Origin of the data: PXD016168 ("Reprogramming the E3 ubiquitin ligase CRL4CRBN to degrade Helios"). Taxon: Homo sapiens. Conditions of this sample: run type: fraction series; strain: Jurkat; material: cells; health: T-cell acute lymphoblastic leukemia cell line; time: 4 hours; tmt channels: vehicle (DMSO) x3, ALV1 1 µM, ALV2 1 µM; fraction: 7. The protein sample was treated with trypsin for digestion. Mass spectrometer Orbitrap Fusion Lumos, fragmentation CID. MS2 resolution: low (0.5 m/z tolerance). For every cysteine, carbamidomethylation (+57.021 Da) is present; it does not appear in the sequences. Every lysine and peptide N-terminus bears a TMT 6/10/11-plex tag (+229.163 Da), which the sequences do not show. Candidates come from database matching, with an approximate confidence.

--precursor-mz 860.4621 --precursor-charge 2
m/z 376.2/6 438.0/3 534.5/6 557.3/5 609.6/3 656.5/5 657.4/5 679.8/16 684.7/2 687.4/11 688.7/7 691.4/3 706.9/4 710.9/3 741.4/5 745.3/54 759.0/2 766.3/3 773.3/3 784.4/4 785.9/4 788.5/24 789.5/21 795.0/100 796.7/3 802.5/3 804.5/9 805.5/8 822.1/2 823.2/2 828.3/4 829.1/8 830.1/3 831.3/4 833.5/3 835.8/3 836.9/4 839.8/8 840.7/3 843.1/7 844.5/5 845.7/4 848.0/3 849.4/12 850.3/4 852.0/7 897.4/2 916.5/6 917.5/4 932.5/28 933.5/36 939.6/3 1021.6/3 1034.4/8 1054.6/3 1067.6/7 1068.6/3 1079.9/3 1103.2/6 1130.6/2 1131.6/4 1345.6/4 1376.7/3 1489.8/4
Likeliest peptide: STCLLQPTSSALVN
Estimated confidence: 50%
Precursor neutral mass: 1718.910 Da
Annotated peaks:
788.5 → y8
916.5 → y9
804.5 → b5
932.5 → b6
1130.6 → b8